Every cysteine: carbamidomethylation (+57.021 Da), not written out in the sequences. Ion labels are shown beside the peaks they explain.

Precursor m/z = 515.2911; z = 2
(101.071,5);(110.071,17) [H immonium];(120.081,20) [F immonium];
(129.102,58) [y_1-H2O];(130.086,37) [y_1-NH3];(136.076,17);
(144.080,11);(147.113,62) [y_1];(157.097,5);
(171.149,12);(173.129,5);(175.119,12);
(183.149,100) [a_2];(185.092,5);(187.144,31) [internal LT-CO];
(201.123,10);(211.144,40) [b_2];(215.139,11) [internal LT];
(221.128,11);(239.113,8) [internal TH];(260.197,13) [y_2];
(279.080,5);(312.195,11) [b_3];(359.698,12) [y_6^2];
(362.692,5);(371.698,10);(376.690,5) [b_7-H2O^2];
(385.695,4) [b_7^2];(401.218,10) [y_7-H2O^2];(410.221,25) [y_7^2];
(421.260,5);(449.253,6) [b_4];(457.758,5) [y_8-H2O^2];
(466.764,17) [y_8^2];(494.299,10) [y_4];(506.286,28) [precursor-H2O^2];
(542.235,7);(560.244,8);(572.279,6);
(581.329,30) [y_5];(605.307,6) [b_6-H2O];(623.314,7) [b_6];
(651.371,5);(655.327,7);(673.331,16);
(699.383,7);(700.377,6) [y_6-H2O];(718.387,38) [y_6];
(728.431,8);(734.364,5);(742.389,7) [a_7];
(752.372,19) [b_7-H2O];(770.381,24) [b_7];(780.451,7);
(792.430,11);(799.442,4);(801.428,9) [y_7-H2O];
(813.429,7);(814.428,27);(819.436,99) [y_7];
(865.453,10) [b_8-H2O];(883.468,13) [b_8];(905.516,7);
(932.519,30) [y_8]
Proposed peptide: PLTHSSFLK [0.99]
PTMs: none
Molecular formula: C48H76N12O13
Calculated mass: 1028.5655 Da
Precursor error: +2.1 ppm
Matched intensity: 77%
Bonds covered: 8 of 8
Neutral mass: 1028.568 Da
Peptide ends: one end was not made by the enzyme

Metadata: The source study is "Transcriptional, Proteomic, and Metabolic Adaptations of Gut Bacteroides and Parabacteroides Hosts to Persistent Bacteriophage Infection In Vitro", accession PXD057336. Protein cleavage by trypsin. For these measurements the instrument was Orbitrap Exploris 480 and fragmentation was done by HCD.